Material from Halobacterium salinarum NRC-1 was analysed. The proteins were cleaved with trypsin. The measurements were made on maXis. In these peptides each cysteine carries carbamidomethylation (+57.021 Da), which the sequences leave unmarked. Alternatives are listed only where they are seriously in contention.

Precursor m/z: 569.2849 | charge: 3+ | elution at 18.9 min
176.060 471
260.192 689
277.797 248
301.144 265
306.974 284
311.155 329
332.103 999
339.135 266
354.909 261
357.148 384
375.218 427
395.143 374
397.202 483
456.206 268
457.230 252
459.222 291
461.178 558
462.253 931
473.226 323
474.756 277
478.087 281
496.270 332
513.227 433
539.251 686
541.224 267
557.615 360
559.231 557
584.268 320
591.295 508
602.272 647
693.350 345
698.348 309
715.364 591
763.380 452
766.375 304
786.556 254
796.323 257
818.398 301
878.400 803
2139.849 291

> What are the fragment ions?
* 260.192 = y2
* 375.218 = y3
* 462.253 = y4
* 513.227 = b5-H2O
* 584.268 = b6-H2O
* 591.295 = y5
* 602.272 = b6
* 715.364 = b7
* 763.380 = y7
* 878.400 = y8

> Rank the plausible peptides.
SDVQTALLDATESDLK
Assignment confidence: secure, 99%
Next best: nothing close

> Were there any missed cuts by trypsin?
Missed sites: 0.

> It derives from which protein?
ABC-type transport system periplasmic substrate-binding protein (Probable substratephosphate/phosphonate) (hpb, Q9HNI7), residues 268 to 283.

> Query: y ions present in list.
y2, y3, y4, y5, y7 and y8.

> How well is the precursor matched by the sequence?
From the calculated m/z, 569.2879, an error of -5.2 ppm follows.